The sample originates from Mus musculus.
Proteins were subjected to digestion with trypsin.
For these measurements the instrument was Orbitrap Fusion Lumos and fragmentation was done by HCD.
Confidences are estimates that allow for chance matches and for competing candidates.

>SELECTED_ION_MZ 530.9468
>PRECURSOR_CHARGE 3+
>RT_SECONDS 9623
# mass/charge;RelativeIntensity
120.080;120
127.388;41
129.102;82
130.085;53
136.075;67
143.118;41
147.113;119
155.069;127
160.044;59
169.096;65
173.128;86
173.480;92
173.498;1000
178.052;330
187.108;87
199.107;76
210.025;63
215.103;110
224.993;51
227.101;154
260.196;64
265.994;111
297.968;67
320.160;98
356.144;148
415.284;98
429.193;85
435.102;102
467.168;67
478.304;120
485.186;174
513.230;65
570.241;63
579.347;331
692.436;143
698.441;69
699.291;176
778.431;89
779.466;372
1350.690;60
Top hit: VDPEEELSLTFALK (confidence 99%)
Modifications: none | Elemental formula: C72H115N15O25 | Theoretical neutral mass: 1589.8189 Da | Mass error: -0.2 ppm | Share of listed intensity explained: 42% | Taxon: Mus musculus | Neutral mass: 1589.819 Da | Order taken from the database: V1-D2, P3-E5, F11-A12
Peak assignments:
- y7, 779.466
- y5, 579.347
- b6, 699.291
- int PEEE, 485.186
- int PEE, 356.144
- y6, 692.436
- y4, 478.304
- immonium F, 120.080
- y1, 147.113
- b2, 215.103
- int TFA, 320.160
- a2, 187.108
- y1-H2O, 129.102
- y2, 260.196
- b5, 570.241
- y1-NH3, 130.085